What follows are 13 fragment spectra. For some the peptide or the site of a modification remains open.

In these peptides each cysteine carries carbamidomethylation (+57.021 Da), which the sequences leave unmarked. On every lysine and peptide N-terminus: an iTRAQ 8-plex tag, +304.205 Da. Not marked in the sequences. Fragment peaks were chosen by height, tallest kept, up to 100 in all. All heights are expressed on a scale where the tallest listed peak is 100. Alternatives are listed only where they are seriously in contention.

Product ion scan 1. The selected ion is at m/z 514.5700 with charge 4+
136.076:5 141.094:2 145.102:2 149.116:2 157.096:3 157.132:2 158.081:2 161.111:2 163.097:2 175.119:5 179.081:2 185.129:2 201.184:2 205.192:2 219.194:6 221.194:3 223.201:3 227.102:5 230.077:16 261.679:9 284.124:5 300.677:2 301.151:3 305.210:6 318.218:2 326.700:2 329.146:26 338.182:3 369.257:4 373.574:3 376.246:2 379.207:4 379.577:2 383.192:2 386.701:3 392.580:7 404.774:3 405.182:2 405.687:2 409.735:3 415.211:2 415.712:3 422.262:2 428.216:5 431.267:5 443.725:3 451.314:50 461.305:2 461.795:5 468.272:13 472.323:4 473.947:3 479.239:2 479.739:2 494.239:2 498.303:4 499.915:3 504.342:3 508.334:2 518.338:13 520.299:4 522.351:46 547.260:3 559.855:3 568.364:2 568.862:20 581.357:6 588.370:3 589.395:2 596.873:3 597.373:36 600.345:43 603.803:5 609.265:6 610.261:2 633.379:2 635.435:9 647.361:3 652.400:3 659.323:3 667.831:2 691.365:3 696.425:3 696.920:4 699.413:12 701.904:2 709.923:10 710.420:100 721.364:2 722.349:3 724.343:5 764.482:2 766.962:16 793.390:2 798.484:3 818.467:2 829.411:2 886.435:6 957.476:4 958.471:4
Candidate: KANLTGPEIAK isolated at M+1, probability 99%
Explained intensity: 52%
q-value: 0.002
Fragment ions:
m/z 157.132: int(IA-CO)
m/z 185.129: int(IA)
m/z 227.102: int(PE)
m/z 261.679: y2++
m/z 284.124: int(GPE)
m/z 305.210: cleaved tag
m/z 318.218: y3++
m/z 369.257: b1++
m/z 404.774: b2++
m/z 422.262: y5-H2O++
m/z 431.267: y5++
m/z 451.314: y1
m/z 461.795: b3++
m/z 504.342: y2-H2O
m/z 518.338: b4++
m/z 522.351: y2
m/z 559.855: b5-H2O++
m/z 568.862: b5++
m/z 588.370: b6-H2O++
m/z 597.373: b6++
m/z 635.435: y3
m/z 701.904: b8-NH3++
m/z 710.420: b8++
m/z 764.482: y4
m/z 766.962: b9++

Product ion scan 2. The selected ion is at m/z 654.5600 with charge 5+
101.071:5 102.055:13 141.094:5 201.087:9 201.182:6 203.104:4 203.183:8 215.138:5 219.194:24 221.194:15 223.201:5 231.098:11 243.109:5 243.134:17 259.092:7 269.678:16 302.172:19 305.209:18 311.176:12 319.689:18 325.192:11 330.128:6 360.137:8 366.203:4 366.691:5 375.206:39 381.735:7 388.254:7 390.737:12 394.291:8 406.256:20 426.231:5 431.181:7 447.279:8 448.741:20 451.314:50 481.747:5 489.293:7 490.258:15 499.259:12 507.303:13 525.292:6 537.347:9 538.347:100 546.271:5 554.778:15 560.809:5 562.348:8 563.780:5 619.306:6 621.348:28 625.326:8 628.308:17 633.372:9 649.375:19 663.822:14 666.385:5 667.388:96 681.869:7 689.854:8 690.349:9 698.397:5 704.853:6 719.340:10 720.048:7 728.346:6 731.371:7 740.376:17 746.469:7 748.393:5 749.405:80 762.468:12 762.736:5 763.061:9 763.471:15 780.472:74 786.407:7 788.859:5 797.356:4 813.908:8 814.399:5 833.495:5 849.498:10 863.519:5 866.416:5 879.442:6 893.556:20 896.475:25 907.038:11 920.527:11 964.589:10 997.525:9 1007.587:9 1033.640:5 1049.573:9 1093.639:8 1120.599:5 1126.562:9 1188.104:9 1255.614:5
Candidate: TTNQFTEEAESSLKEAILESK isolated at M+1, probability 99%
Explained intensity: 60%
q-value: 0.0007
Fragment ions:
m/z 101.071: Imm-Q
m/z 102.055: Imm-E
m/z 201.087: int(EA)
m/z 215.138: int(LE-CO)
m/z 231.098: int(TE)
m/z 243.109: int(NQ)
m/z 243.134: int(LE)
m/z 259.092: int(EE)
m/z 269.678: y2++
m/z 305.209: cleaved tag
m/z 325.192: y3-H2O++
m/z 330.128: int(EEA)
m/z 360.137: int(TEE)
m/z 381.735: y4-H2O++
m/z 390.737: y4++
m/z 406.256: b1
m/z 447.279: y5++
m/z 451.314: y1
m/z 489.293: b2-H2O
m/z 507.303: b2
m/z 538.347: y2
m/z 562.348: int(KE)
m/z 621.348: b3
m/z 649.375: y3-H2O
m/z 667.388: y3
m/z 746.469: int(LKEA)
m/z 749.405: b4
m/z 762.468: y4-H2O
m/z 763.471: y8++
m/z 780.472: y4
m/z 863.519: y10++
m/z 879.442: b5-NH3
m/z 893.556: y5
m/z 896.475: b5
m/z 907.038: y11++
m/z 964.589: y6
m/z 997.525: b6
m/z 1093.639: y7
m/z 1126.562: b7
m/z 1188.104: b16++
m/z 1255.614: b8

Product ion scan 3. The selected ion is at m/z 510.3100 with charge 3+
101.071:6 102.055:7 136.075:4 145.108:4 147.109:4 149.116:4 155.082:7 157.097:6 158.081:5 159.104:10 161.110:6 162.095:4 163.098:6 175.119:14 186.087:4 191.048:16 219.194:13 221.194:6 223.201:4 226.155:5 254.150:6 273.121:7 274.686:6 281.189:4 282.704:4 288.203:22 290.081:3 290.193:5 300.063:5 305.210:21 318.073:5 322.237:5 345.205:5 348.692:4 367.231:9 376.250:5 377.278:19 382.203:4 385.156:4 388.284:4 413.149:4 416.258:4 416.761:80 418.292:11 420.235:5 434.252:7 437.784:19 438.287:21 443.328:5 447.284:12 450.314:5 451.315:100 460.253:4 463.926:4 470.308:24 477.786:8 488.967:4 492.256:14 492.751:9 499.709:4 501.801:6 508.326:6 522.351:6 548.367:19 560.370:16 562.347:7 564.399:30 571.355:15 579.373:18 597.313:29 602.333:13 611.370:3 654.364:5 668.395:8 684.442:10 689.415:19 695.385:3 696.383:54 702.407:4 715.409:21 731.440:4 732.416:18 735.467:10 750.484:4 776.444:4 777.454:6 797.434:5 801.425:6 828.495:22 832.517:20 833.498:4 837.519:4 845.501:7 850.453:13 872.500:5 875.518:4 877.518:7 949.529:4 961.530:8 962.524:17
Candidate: EYVPGVQK isolated at M+1, probability 99%
Explained intensity: 37%
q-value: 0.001
Fragment ions:
m/z 101.071: Imm-Q
m/z 102.055: Imm-E
m/z 136.075: Imm-Y
m/z 254.150: int(VPG)
m/z 290.193: y2++
m/z 305.210: cleaved tag
m/z 416.761: y5++
m/z 434.252: b1
m/z 451.315: y1
m/z 562.347: y2-NH3
m/z 579.373: y2
m/z 597.313: b2
m/z 668.395: a3
m/z 696.383: b3
m/z 735.467: y4
m/z 832.517: y5
m/z 850.453: b5
m/z 949.529: b6

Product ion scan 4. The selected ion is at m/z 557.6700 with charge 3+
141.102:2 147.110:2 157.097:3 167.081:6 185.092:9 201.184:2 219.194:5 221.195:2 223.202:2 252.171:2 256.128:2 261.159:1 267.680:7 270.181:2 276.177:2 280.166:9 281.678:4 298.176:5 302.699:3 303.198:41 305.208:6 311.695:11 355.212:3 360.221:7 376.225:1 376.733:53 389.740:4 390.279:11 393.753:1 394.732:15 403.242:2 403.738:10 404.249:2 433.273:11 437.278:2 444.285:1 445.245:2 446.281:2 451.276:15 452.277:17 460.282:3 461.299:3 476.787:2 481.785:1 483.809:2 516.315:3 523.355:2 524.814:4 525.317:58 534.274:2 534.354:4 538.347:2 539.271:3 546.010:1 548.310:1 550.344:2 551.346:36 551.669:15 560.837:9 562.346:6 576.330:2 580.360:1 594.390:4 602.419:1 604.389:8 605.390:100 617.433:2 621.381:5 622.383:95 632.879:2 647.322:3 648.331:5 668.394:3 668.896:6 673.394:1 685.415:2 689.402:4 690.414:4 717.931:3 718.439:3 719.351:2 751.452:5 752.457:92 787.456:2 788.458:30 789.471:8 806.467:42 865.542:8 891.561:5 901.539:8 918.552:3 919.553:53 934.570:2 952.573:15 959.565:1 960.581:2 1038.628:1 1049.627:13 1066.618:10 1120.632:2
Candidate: FVAPSLFAT[Dehydrated]K, probability 90%
Explained intensity: 77%
Fragment ions:
m/z 157.097: int(PS-CO)
m/z 167.081: int(PS-H2O)
m/z 185.092: int(PS)
m/z 256.128: int(APS)
m/z 261.159: int(LF)
m/z 267.680: y2++
m/z 280.166: int(PSL-H2O)
m/z 298.176: int(PSL)
m/z 303.198: y3++
m/z 376.733: y4++
m/z 433.273: y5++
m/z 445.245: int(PSLF)
m/z 452.277: b1
m/z 476.787: y6++
m/z 516.315: y7-H2O++
m/z 523.355: a2
m/z 525.317: y7++
m/z 534.354: y2
m/z 551.346: b2
m/z 551.669: precursor-H2O+++
m/z 560.837: y8++
m/z 594.390: a3
m/z 605.390: y3
m/z 622.383: b3
m/z 752.457: y4
m/z 788.458: b5-H2O
m/z 806.467: b5
m/z 865.542: y5
m/z 891.561: a6
m/z 901.539: b6-H2O
m/z 919.553: b6
m/z 934.570: y6-H2O
m/z 952.573: y6
m/z 1038.628: a7
m/z 1049.627: y7
m/z 1066.618: b7

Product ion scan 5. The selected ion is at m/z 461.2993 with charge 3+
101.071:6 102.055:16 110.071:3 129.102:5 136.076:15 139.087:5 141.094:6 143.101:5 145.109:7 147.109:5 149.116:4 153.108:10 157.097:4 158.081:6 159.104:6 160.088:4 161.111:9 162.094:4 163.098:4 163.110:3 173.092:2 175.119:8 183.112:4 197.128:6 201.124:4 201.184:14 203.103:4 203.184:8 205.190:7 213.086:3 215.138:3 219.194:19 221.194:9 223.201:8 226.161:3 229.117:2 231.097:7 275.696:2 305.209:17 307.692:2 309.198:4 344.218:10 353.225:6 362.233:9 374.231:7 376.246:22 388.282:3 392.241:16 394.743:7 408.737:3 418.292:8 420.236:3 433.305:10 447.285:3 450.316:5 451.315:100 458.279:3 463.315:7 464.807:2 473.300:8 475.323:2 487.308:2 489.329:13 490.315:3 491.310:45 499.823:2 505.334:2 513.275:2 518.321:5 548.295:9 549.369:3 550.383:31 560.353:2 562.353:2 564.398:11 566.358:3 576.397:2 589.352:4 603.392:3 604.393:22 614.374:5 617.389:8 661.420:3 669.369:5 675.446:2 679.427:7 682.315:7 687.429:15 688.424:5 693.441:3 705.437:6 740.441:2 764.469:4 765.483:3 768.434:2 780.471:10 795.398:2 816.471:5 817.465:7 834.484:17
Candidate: ALQAELK isolated at M+1, probability 99%
Explained intensity: 30%
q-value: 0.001
Fragment ions:
m/z 101.071: Imm-Q
m/z 102.055: Imm-E
m/z 226.161: y1++
m/z 305.209: cleaved tag
m/z 374.231: y4-NH3++
m/z 376.246: b1
m/z 433.305: y1-H2O
m/z 451.315: y1
m/z 489.329: b2
m/z 564.398: y2
m/z 617.389: b3
m/z 688.424: b4
m/z 693.441: y3
m/z 764.469: y4
m/z 817.465: b5

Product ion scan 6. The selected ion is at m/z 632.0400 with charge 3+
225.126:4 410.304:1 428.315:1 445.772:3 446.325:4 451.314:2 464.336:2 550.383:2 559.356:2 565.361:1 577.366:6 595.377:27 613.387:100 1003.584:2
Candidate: LFPGVAGGPGWVK isolated at M+1, probability 85% / something else, probability 15%
Explained intensity: 6%
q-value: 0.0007
Fragment ions:
m/z 445.772: y5++
m/z 451.314: y1
m/z 550.383: y2
m/z 565.361: b2
m/z 1003.584: b8

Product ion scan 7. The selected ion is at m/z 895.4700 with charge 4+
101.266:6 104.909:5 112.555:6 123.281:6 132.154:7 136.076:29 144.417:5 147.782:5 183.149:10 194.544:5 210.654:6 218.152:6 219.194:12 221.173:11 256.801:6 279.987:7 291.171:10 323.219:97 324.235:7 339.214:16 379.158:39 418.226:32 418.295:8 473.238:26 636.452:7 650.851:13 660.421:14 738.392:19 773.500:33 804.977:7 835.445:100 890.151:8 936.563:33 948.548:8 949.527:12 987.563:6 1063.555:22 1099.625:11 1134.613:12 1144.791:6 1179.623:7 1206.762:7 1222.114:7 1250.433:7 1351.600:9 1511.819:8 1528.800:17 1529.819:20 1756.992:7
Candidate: ILEIYYNSEVPIFDLLSEADLPPGVFYR isolated at M+2, probability 70% / ILEIYYN[Deamidated]SEVPIFDLLSEADLPPGVFYR isolated at M+1, probability 15%
The extra dalton could be deamidation or an isotope peak.
Fragment ions, taking the likeliest candidate:
m/z 136.076: Imm-Y
m/z 418.226: y7++
m/z 418.295: b1
m/z 473.238: int(PIFD)
m/z 660.421: b3
m/z 738.392: y6
m/z 773.500: b4
m/z 835.445: y7
m/z 936.563: b5
m/z 948.548: y8
m/z 1063.555: y9
m/z 1099.625: b6
m/z 1134.613: y10
m/z 1511.819: b10-NH3
m/z 1528.800: b10

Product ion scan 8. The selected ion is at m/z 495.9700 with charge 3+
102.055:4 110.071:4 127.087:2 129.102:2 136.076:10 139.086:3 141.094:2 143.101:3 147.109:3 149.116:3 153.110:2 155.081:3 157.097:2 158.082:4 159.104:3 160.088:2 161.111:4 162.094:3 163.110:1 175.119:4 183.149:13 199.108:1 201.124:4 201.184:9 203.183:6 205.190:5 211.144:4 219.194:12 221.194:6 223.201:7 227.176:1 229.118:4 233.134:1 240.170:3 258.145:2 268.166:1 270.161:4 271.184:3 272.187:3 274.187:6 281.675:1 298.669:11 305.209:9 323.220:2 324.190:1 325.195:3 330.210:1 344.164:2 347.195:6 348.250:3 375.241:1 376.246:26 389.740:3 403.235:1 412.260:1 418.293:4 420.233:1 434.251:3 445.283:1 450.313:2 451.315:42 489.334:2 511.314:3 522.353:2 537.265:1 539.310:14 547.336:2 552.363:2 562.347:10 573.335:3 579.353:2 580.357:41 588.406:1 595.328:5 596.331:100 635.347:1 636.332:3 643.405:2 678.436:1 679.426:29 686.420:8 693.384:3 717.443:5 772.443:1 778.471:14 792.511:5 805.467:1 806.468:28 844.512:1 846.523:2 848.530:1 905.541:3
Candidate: AYGPIVEK isolated at M+1, probability 99%
Explained intensity: 65%
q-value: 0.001
Fragment ions:
m/z 102.055: Imm-E
m/z 127.087: int(GP-CO)
m/z 136.076: Imm-Y
m/z 155.081: int(GP)
m/z 183.149: int(PI-CO)
m/z 201.124: int(VE-CO)
m/z 211.144: int(PI)
m/z 229.118: int(VE)
m/z 268.166: int(GPI)
m/z 281.675: y2-H2O++
m/z 305.209: cleaved tag
m/z 348.250: a1
m/z 376.246: b1
m/z 445.283: y5++
m/z 451.315: y1
m/z 511.314: a2
m/z 539.310: b2
m/z 562.347: y2-H2O
m/z 580.357: y2
m/z 596.331: b3
m/z 679.426: y3
m/z 693.384: b4
m/z 778.471: a5
m/z 792.511: y4
m/z 806.468: b5
m/z 905.541: b6

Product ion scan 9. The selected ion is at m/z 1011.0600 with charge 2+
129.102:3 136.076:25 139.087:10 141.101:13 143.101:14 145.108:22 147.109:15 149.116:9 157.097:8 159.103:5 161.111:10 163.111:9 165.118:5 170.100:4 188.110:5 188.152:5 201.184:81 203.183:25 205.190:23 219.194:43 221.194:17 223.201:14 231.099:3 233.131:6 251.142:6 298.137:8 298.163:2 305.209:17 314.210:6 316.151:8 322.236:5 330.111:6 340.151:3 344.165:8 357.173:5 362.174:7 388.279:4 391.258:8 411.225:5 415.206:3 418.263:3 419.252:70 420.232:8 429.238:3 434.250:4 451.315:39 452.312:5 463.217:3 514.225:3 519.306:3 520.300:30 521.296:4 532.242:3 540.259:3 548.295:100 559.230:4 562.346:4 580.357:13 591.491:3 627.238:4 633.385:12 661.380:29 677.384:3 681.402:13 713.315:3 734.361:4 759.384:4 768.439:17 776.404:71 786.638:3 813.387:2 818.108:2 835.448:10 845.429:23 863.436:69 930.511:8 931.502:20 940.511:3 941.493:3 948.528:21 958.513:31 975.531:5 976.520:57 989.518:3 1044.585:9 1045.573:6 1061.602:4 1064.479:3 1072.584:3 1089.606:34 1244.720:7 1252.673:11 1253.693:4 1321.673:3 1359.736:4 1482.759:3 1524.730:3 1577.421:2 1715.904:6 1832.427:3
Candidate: NEIDSLIYSTEK isolated at M+1, probability 99%
Explained intensity: 58%
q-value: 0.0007
Fragment ions:
m/z 136.076: Imm-Y
m/z 298.137: int(IDS-H2O)
m/z 305.209: cleaved tag
m/z 316.151: int(IDS)
m/z 391.258: a1
m/z 419.252: b1
m/z 451.315: y1
m/z 520.300: a2
m/z 548.295: b2
m/z 562.346: y2-H2O
m/z 580.357: y2
m/z 633.385: a3
m/z 661.380: b3
m/z 681.402: y3
m/z 759.384: b4-NH3
m/z 768.439: y4
m/z 776.404: b4
m/z 835.448: a5
m/z 845.429: b5-H2O
m/z 863.436: b5
m/z 931.502: y5
m/z 948.528: a6
m/z 958.513: b6-H2O
m/z 976.520: b6
m/z 1044.585: y6
m/z 1072.584: b7-NH3
m/z 1089.606: b7
m/z 1252.673: b8
m/z 1321.673: b9-H2O
m/z 1359.736: y9

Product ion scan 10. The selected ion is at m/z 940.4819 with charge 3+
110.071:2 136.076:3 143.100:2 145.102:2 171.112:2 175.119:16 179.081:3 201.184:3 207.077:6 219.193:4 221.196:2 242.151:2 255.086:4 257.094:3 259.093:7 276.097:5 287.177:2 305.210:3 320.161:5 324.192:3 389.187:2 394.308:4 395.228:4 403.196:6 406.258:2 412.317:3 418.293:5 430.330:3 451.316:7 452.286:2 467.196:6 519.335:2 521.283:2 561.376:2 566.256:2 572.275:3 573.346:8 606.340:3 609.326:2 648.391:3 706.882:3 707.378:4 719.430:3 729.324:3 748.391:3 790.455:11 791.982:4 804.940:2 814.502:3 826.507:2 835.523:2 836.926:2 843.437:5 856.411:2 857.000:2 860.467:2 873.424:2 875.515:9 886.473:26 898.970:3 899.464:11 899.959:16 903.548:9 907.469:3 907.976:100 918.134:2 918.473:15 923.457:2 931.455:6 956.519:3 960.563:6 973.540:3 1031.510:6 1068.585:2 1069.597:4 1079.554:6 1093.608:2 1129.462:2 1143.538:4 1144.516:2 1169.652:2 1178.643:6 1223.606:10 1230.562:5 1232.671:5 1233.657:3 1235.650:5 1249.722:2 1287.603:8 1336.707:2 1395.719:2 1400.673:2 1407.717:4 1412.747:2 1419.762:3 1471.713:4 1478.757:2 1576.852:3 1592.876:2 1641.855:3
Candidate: ATELALGW[Dioxidation]GIALGSPFM[Oxidation]FETSLR, probability 85% / something else, probability 15%
Explained intensity: 22%
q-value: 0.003
Fragment ions:
m/z 175.119: y1
m/z 305.210: cleaved tag
m/z 572.275: y9++
m/z 606.340: b3
m/z 719.430: b4
m/z 790.455: b5
m/z 903.548: b6
m/z 960.563: b7
m/z 1079.554: y9-CH4SO
m/z 1143.538: y9
m/z 1178.643: b8
m/z 1223.606: y11-CH4SO
m/z 1230.562: y10
m/z 1235.650: b9
m/z 1287.603: y11
m/z 1400.673: y12
m/z 1407.717: y13-CH4SO
m/z 1419.762: b11
m/z 1471.713: y13
m/z 1641.855: y15

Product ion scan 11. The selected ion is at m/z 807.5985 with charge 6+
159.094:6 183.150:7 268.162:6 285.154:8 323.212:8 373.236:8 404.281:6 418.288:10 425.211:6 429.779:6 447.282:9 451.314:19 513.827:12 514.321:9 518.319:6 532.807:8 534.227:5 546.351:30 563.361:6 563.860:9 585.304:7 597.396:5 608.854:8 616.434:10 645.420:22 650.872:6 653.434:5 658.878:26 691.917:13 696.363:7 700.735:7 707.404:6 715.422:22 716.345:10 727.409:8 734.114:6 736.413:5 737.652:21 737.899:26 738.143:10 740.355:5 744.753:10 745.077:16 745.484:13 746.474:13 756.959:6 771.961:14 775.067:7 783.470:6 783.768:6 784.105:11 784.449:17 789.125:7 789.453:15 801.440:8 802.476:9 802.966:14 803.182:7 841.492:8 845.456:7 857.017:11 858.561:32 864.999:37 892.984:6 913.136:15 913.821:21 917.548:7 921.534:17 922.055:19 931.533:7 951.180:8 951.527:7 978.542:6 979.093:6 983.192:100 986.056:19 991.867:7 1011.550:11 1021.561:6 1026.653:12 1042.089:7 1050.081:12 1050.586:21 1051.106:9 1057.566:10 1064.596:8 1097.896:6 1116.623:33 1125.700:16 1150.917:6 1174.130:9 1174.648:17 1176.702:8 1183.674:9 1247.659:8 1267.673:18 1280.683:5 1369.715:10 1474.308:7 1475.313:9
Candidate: AAVVTGNFEEDIGATLPLGFWDPLGLVADGNQEKFDRLR isolated at M+1, probability 90%
Explained intensity: 24%
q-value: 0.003
Fragment ions:
m/z 159.094: Imm-W
m/z 268.162: int(PLG)
m/z 447.282: b2
m/z 546.351: b3
m/z 645.420: b4
m/z 744.753: y17+++
m/z 746.474: b5
m/z 913.136: y21+++
m/z 917.548: b7
m/z 983.192: y23+++
m/z 1011.550: y15++
m/z 1064.596: b8
m/z 1116.623: y17++
m/z 1174.130: y18++
m/z 1474.308: y23++

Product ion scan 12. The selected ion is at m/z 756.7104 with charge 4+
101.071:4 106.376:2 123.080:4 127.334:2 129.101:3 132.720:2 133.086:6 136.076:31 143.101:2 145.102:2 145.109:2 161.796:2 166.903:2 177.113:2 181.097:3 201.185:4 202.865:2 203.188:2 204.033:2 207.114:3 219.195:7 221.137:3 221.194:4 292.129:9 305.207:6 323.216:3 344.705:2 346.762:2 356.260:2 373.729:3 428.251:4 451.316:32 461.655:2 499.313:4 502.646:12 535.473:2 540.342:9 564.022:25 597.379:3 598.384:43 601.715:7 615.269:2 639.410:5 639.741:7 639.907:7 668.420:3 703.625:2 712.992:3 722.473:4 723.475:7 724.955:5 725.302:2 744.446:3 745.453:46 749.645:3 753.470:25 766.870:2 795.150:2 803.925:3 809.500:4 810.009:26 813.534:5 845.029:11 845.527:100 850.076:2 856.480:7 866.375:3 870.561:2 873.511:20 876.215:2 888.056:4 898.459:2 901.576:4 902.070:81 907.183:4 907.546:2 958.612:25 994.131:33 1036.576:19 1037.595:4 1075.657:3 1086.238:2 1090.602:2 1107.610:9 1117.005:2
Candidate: LM[Oxidation]KPAIGIGLALLAYQFFK isolated at M+1, probability 98%
Explained intensity: 68%
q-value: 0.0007
Fragment ions:
m/z 101.071: Imm-Q
m/z 136.076: Imm-Y
m/z 292.129: int(YQ)
m/z 451.316: y1
m/z 499.313: b3++
m/z 598.384: y2
m/z 639.907: b6++
m/z 668.420: b7++
m/z 724.955: b8++
m/z 745.453: y3
m/z 753.470: b9++
m/z 810.009: b10++
m/z 845.527: b11++
m/z 856.480: y4-NH3
m/z 873.511: y4
m/z 902.070: b12++
m/z 958.612: b13++
m/z 994.131: b14++
m/z 1036.576: y5
m/z 1075.657: b15++
m/z 1107.610: y6

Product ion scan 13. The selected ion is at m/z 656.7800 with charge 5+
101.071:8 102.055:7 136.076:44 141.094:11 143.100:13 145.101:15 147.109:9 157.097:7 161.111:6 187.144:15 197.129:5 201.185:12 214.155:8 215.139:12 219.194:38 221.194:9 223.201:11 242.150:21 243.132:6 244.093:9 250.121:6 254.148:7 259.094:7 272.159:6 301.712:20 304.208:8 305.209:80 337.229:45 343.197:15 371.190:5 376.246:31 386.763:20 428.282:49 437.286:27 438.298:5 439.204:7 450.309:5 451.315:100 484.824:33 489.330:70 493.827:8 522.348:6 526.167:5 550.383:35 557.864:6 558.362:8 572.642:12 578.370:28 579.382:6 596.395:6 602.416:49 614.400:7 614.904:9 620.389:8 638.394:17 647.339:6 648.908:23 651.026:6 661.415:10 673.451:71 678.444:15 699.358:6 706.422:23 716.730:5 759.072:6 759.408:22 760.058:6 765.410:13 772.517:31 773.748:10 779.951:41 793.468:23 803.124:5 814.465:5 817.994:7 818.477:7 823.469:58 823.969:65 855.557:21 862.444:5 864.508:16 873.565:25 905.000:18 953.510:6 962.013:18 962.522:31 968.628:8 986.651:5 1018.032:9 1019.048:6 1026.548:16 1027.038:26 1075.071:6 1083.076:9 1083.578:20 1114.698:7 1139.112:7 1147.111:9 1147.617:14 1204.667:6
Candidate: AILAVTIQLENYSFDKADQVK isolated at M+1, probability 85% / AILAVTIQLEN[Deamidated]YSFDKADQVK, probability 15%
The extra dalton could be deamidation or an isotope peak.
Explained intensity: 64%
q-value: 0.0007
Fragment ions, taking the likeliest candidate:
m/z 101.071: Imm-Q
m/z 102.055: Imm-E
m/z 136.076: Imm-Y
m/z 187.144: int(TI-CO)
m/z 197.129: int(TI-H2O)
m/z 214.155: int(IQ-CO)
m/z 215.139: int(TI)
m/z 242.150: int(IQ)
m/z 243.132: int(LE)
m/z 244.093: int(EN)
m/z 254.148: int(AVT-H2O)
m/z 272.159: int(AVT)
m/z 305.209: cleaved tag
m/z 343.197: int(TIQ)
m/z 371.190: int(QLE)
m/z 376.246: b1
m/z 451.315: y1
m/z 489.330: b2
m/z 550.383: y2
m/z 602.416: b3
m/z 648.908: y6++
m/z 661.415: y3-NH3
m/z 673.451: b4
m/z 678.444: y3
m/z 706.422: y7++
m/z 772.517: b5
m/z 779.951: y8++
m/z 793.468: y4
m/z 814.465: y9-H2O++
m/z 823.469: y9++
m/z 823.969: y9++ M+1
m/z 855.557: b6-H2O
m/z 864.508: y5
m/z 873.565: b6
m/z 905.000: y10++
m/z 953.510: y11-NH3++
m/z 962.013: y11++
m/z 962.522: y11++ M+1
m/z 968.628: b7-H2O
m/z 986.651: b7
m/z 1018.032: y12-NH3++
m/z 1026.548: y12++
m/z 1083.076: y13++
m/z 1083.578: y13++ M+1
m/z 1114.698: b8
m/z 1147.111: y14++
m/z 1147.617: y14++ M+1

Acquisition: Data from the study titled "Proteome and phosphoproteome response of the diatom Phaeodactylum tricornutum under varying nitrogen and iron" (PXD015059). Organism(s): Phaeodactylum tricornutum. Peptides were generated by digestion with trypsin. These spectra were measured on LTQ Orbitrap Velos.